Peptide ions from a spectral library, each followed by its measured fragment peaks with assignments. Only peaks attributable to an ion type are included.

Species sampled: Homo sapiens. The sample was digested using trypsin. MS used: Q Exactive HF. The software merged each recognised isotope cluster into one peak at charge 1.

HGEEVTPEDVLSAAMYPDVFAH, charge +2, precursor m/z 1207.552
<pre>
156.077[100] y1
187.071[8] int. GE
195.088[37] b2
209.104[9] y2-H2O
213.087[20] int. PD
227.114[45] y2
306.120[27] b3-H2O
312.155[31] int. PDV
316.112[10] int. GEE
324.130[23] b3
342.130[21] int. PED
374.182[37] y3
376.150[6] int. YPD
425.176[9] a4
435.163[10] b4-H2O
441.199[16] int. PEDV
453.172[52] b4
459.223[13] int. PDVF
473.252[19] y4
524.246[34] a5
530.261[21] int. PDVFA
534.229[6] b5-H2O
552.241[54] b5
625.298[12] a6
635.279[47] b6-H2O
641.315[7] int. PEDVLS
653.289[59] b6
667.321[12] y6-H2O
685.331[87] y6
848.394[31] y7
879.385[6] b8
976.406[10] b9-H2O
979.436[12] y8
994.413[38] b9
1093.479[43] b10
1121.504[6] y10
1275.582[23] b12-H2O
1293.601[6] b12
1321.630[8] y12
1346.624[26] b13-H2O
1435.670[28] b14
1566.708[28] b15
1729.773[32] b16
1761.830[19] y16
</pre>
Confidence in the match: high, 99%